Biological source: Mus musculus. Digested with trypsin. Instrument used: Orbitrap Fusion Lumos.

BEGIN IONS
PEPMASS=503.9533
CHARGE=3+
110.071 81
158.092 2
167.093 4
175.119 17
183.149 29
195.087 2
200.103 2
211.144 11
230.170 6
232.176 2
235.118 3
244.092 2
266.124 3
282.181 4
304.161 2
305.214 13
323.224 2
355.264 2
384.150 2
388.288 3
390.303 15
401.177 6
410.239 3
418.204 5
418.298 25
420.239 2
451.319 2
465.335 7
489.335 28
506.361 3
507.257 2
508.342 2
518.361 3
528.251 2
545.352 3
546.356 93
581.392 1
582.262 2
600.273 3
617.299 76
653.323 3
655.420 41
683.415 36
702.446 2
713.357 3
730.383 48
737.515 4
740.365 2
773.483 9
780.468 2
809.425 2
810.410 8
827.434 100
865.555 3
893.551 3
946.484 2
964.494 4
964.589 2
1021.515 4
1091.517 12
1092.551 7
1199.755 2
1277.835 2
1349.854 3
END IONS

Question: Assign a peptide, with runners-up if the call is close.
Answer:
#1 (tmtpro)-IAGHPLAQNER (confidence 99%)

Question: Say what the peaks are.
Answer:
827.434: y7
546.356: b3
110.071: imm H
617.299: y5
730.383: y6
655.420: a4
683.415: b4
183.149: internal-PL-CO
489.335: b2
418.298: b1
175.119: y1
390.303: a1
305.214: tag ion
211.144: internal-PL
810.410: y7-NH3
1092.551: y10
401.177: y3-NH3
418.204: y3
282.181: internal-PLA
1021.515: y9
167.093: internal-GH-CO
964.494: y8
266.124: internal-AGH
600.273: y5-NH3
518.361: a3
410.239: internal-PLAQ
713.357: y6-NH3
865.555: a6
235.118: internal-HP
653.323: internal-PLAQNE
893.551: b6
200.103: internal-AQ
304.161: y2
244.092: internal-NE
528.251: y4-H2O
158.092: y1-NH3
780.468: b5
946.484: y8-H2O
195.087: internal-GH
964.589: b7
809.425: y7-H2O

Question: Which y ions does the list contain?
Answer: y1, y2, y3, y5, y6, y7, y8, y9 and y10.